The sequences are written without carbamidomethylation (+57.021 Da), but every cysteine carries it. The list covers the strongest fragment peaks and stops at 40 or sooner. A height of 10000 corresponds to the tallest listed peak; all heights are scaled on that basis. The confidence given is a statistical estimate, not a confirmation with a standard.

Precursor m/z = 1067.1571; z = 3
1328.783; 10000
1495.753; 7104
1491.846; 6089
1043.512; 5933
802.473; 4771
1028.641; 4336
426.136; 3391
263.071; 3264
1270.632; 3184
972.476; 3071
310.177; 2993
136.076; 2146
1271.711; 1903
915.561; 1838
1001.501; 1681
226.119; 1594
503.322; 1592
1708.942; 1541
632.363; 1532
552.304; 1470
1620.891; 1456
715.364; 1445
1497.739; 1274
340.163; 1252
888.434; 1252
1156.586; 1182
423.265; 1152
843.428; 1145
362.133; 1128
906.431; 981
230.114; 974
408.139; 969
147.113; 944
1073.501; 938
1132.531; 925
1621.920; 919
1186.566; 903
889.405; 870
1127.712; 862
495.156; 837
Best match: QTVTSLM[Oxidation]EIMYEDM[Oxidation]PQNLAEQYEIYK
Confidence: fairly high
Lower-ranked matches: QTVTSLM[Oxidation]EIM[Oxidation]YEDMPQNLAEQYEIYK (very low)
Too few site-determining ions to place the modification firmly.
PTMs: oxidation on M7 and oxidation on M14 | Chemical formula: C139H215N31O49S3 | Calculated mass: 3198.4447 Da | Precursor mass error: +1.5 ppm | Bonds covered: 13 of 25 | Taxon: Staphylococcus aureus | Order not shown by the fragments: Q1-T2, V3-E8, I9-M14, P15-Q16
Fragment matches (best match): y1 147.113 | y2 310.177 | y3 423.265 | y4 552.304 | y5 715.364 | y6 843.428 | y7 972.476 | y8 1043.512 | y9 1156.586 | y10 1270.632 | y12 1495.753 | b2 230.114 | b8 906.431 | b8-NH3 889.405 | b9-H2O 1001.501 | b10-H2O 1132.531 | int. PQ 226.119 | int. DM[Oxidation] 263.071 | int. PQN 340.163 | int. YED 408.139 | imm Y 136.076

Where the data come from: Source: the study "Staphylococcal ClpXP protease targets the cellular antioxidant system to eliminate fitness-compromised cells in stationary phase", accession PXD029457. Species of origin: Staphylococcus aureus. Enzyme: trypsin. Measured on Orbitrap Fusion Lumos.